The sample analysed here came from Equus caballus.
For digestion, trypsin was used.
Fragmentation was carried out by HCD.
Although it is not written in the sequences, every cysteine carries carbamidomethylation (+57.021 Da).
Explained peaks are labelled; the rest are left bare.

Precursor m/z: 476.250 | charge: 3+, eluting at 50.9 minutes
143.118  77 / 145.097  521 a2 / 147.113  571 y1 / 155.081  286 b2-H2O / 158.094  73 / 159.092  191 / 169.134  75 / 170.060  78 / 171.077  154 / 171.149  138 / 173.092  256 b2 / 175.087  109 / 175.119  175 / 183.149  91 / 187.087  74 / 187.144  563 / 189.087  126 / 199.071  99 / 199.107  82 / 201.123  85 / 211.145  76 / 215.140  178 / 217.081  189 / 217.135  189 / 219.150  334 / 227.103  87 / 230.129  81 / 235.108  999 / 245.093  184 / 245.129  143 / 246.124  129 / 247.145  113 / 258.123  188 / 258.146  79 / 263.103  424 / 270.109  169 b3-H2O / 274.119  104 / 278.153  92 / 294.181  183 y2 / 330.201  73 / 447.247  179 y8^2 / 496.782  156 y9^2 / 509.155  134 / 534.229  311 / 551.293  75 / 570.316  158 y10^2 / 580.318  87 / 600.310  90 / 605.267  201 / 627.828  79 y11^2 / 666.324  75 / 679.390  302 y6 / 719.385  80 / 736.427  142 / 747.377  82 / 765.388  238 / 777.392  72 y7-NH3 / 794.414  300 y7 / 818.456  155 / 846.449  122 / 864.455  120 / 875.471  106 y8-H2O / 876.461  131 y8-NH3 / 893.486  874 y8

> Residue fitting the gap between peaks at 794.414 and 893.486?
The residue mass of valine (V) is 99.068, which matches the gap of 99.072.

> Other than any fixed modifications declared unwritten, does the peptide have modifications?
No modifications to list.

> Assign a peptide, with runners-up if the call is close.
- ATDFVVDRAGTFK	99%